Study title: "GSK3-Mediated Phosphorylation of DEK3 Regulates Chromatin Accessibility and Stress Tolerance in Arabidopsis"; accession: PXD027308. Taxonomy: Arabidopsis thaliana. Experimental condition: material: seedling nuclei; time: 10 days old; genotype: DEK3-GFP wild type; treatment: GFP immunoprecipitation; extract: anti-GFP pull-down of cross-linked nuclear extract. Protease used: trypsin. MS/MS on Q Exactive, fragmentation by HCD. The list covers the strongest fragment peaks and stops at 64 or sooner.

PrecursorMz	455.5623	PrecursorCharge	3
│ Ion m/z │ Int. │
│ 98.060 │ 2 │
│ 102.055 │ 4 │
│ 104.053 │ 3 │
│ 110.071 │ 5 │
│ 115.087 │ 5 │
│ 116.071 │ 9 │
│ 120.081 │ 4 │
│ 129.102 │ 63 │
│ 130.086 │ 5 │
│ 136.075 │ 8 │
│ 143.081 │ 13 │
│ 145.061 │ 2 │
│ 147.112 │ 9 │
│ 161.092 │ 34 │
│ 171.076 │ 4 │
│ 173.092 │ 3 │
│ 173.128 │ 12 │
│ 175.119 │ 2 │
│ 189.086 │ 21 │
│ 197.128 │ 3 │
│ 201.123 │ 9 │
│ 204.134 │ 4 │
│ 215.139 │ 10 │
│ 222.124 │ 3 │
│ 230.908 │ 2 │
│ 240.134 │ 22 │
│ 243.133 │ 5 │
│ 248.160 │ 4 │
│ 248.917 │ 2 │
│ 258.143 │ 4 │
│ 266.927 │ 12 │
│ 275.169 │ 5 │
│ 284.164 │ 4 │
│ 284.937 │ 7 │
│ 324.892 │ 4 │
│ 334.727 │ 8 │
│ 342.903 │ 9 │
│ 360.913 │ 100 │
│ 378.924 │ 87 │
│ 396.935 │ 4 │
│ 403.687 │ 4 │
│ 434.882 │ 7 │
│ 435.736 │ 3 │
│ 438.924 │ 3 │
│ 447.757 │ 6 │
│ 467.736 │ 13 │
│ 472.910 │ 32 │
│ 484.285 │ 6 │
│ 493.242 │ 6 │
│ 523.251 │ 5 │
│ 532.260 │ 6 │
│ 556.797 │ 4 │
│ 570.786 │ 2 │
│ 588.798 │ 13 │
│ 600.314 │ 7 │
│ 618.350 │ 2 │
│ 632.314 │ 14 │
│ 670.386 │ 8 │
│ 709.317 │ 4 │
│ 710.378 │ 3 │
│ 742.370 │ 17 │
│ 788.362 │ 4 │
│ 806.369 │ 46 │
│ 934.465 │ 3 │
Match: TSLEKPSEAM(ox)AGK
Probability: 0.99
Formula: C56H97N15O22S
Monoisotopic mass: 1363.6653 Da
Share of listed intensity explained: 41%
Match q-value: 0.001
Specificity: one end was not made by the enzyme
Residues whose order the peaks leave open: S7-E8, A9-M10
Peak identities:
- y1, 147.11
- y2, 204.13
- y3, 275.17
- y5, 493.24
- y7, 709.32
- y8, 806.37
- y8++, 403.69
- y9, 934.47
- y9++, 467.74
- y10++, 532.26
- y11++, 588.80
- y12++, 632.31
- b2, 189.09
- y1-H2O, 129.10
- y1-NH3, 130.09
- y3-NH3, 258.14
- y8-CH4SO, 742.37
- y8-H2O, 788.36
- y9-CH4SO++, 435.74
- y10-H2O++, 523.25
- y11-CH4SO++, 556.80
- y12-CH4SO++, 600.31
- b2-H2O, 171.08
- a2, 161.09
- immonium E, 102.06
- immonium M, 104.05